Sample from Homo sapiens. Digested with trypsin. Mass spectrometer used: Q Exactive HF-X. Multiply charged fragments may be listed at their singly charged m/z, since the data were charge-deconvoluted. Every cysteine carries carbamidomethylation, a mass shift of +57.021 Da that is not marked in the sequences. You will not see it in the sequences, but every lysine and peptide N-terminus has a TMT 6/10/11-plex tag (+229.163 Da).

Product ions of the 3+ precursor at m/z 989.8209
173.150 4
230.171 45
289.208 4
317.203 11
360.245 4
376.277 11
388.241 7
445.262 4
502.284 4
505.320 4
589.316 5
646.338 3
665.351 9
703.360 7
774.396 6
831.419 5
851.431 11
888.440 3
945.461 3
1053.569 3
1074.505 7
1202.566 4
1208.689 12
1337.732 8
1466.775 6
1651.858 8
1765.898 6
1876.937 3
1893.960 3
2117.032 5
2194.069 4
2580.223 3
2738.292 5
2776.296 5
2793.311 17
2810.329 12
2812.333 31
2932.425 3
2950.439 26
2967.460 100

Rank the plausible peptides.
- SAGGSGGAGGGEQNGQEEKWCEK	99%

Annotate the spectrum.
230.171: intact tag, 289.208: a1, 317.203: b1, 360.245: a2, 376.277: y1, 388.241: b2, 445.262: b3, 502.284: b4, 505.320: y2, 589.316: b5, 646.338: b6, 665.351: y3, 703.360: b7, 774.396: b8, 831.419: b9, 851.431: y4, 888.440: b10, 945.461: b11, 1074.505: b12, 1202.566: b13, 1208.689: y5, 1337.732: y6, 1466.775: y7, 1651.858: y9, 1765.898: y10, 1876.937: y11-NH3, 1893.960: y11, 2117.032: b19, 2194.069: y15, 2580.223: y21, 2967.460: p

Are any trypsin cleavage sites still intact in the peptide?
1, after K19.

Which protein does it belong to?
Mothers against decapentaplegic homolog 2 (SMAD2, Q15796), residues 21 to 43.

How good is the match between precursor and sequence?
The calculated value is m/z 989.8205, and the resulting error is +0.4 ppm.

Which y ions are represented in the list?
y1, y2, y3, y4, y5, y6, y7, y9, y10, y11, y15 and y21.